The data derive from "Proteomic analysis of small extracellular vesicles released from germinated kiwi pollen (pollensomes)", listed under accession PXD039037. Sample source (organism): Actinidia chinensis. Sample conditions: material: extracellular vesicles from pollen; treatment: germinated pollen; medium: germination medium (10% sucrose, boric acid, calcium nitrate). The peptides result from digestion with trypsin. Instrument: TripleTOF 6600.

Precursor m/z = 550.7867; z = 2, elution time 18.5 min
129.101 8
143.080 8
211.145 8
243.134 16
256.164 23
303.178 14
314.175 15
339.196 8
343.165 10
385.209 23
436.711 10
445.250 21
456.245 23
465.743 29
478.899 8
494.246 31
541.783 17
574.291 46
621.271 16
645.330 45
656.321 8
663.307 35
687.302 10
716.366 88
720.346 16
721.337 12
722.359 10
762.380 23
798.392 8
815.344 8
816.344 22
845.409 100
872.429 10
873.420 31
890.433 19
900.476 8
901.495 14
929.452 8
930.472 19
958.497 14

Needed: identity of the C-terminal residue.
Arginine, written R.

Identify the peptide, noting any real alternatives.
{"AAIEAAEAAQR": "99%"}

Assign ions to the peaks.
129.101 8 n/a
143.080 8 b2
211.145 8 n/a
243.134 16 IE internal
256.164 23 b3
303.178 14 y2
314.175 15 n/a
339.196 8 n/a
343.165 10 n/a
385.209 23 b4
436.711 10 n/a
445.250 21 y4
456.245 23 b5
465.743 29 n/a
478.899 8 n/a
494.246 31 n/a
541.783 17 precursor-H2O^2
574.291 46 y5
621.271 16 n/a
645.330 45 y6
656.321 8 b7
663.307 35 n/a
687.302 10 n/a
716.366 88 y7
720.346 16 n/a
721.337 12 n/a
722.359 10 n/a
762.380 23 n/a
798.392 8 b9
815.344 8 n/a
816.344 22 n/a
845.409 100 y8
872.429 10 n/a
873.420 31 n/a
890.433 19 n/a
900.476 8 n/a
901.495 14 n/a
929.452 8 n/a
930.472 19 n/a
958.497 14 y9

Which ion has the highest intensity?
The annotation at m/z 845.409 is y8, which stands for the last 8 residues (EAAEAAQR), charge 1+.

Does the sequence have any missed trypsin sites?
No, none.

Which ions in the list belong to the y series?
y2, y4, y5, y6, y7, y8 and y9.

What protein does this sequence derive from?
RING-type E3 ubiquitin transferase (CEY00_Acc33212, A0A2R6P4N7), residues 408 to 418; number of other genes with the same peptide: 1.